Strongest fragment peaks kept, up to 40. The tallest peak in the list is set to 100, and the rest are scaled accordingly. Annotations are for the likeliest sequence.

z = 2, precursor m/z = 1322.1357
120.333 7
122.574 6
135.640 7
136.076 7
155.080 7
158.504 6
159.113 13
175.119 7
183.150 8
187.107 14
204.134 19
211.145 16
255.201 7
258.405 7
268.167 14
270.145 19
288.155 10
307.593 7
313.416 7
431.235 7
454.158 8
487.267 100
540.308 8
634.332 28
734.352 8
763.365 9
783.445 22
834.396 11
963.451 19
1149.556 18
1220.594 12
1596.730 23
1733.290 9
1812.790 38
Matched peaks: immonium Y 136.08, int GP 155.08, a2 159.11, int PL-CO 183.15, b2 187.11, y2 204.13, int PL 211.15, int GPL 268.17, b3-H2O 270.15, b3 288.16, y4 487.27, y5 634.33, y6 763.37, y8 963.45, y10 1149.56, y11 1220.59, y15 1596.73, y17 1812.79
Rank 1: SVTYGPLLTDGSMTASVEAEFPWGK
Conf.: 90%
Other candidates: none close
Modified residues: none; Matched intensity: 74%; Protein match: Uncharacterized membrane protein YvbJ (yvbJ, O32247); Protein positions: 278-302; Species: Bacillus subtilis; Order not fixed by the main ion series: S1-V2, Y4-L8, T9-D10, G11-T14, S16-V17, E18-A19, P22-W23, G24-K25

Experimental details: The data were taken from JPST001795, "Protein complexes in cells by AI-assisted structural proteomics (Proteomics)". The sample under study is from Bacillus subtilis subsp. subtilis str. 168. Sample details: strain: 168. Proteolytic enzyme: trypsin. Data acquired on Q Exactive.